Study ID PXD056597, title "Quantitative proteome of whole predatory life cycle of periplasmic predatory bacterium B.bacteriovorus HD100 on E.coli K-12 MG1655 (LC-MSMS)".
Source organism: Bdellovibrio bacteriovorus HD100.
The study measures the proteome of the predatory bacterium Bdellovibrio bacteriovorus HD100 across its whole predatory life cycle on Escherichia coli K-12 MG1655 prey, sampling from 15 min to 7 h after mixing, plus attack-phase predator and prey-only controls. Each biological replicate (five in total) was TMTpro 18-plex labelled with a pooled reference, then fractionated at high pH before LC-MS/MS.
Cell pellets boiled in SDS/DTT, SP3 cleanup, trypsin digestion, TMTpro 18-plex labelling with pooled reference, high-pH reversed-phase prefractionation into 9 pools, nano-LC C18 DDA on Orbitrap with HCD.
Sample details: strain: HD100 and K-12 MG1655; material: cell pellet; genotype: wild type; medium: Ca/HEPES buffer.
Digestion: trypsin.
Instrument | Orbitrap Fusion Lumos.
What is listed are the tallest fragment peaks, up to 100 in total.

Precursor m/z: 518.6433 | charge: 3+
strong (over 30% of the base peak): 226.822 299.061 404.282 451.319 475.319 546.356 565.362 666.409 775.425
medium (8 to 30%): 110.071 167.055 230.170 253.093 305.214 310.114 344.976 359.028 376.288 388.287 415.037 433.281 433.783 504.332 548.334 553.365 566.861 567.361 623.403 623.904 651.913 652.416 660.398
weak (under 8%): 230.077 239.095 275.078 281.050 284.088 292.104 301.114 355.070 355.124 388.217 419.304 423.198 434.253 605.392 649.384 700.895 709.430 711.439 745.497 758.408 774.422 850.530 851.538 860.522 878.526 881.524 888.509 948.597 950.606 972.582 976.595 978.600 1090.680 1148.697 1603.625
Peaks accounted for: b5 = 775.425, b2 = 475.319, y2 = 565.362, b3 = 546.356, y3 = 666.409, b1 = 404.282, y1 = 451.319, tag ion = 305.214, b4 = 660.398, y2-NH3 = 548.334, a1 = 376.288, ND internal = 230.077, b6 = 888.509, y3-NH3 = 649.384, AND internal = 301.114
First choice: (+304.21)-VAANDLTNK(+304.21)
Confidence: confident
Lower-ranked matches: none
Modified residues: a TMTpro tag on the N-terminus and a TMTpro tag on K9 | Calculated mass: 1552.9070 Da | Share of listed intensity explained: 50% | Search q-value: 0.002 | From protein: Biopolymer transporter ExbD (Bd0418, Q6MQP2) | Location: 106-114 | Neutral mass: 1552.908 Da | Residues whose order the peaks leave open: none